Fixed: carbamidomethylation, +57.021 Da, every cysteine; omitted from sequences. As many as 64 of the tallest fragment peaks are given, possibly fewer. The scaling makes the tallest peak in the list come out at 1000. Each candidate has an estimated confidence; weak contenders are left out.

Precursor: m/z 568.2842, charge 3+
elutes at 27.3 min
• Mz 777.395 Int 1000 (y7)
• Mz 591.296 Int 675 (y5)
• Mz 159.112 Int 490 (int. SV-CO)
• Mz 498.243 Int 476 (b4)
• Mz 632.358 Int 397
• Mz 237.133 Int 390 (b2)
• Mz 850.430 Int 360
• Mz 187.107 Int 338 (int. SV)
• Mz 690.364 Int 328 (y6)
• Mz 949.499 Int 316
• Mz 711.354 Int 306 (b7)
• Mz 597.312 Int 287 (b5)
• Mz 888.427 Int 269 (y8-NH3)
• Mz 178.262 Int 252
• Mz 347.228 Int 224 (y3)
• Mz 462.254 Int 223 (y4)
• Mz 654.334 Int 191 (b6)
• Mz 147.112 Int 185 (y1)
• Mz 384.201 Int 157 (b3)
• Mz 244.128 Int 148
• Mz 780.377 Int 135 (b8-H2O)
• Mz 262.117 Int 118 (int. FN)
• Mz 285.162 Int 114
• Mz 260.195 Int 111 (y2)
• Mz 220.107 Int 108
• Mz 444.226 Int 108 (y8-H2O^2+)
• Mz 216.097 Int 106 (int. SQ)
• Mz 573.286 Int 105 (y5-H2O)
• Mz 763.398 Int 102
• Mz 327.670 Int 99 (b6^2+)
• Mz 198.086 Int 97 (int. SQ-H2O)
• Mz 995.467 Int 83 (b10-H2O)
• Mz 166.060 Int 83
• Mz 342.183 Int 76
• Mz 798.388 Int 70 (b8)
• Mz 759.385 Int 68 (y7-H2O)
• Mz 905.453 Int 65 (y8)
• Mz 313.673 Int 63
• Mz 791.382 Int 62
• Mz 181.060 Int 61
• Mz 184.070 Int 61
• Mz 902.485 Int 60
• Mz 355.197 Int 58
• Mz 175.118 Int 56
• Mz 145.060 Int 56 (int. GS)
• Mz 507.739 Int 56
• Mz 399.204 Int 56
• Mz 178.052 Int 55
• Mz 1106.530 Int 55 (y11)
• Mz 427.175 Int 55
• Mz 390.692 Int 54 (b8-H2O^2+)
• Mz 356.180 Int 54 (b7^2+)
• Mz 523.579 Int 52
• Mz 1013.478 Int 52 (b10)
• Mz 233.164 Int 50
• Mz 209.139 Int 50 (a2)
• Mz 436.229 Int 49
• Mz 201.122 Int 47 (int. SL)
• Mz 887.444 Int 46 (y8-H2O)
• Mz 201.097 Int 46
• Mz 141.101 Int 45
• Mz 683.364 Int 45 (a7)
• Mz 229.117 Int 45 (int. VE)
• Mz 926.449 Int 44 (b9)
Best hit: VHFNVGGSQSVEDSLK, 99%
Mods: none; Formula: C73H115N21O26; Share of listed intensity explained: 72%; Bonds covered: 14 of 15; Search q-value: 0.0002; Residues whose order the peaks leave open: V1-H2

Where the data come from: The enzyme used for digestion was trypsin. The spectra come from Orbitrap Fusion Lumos, and fragmentation was by HCD.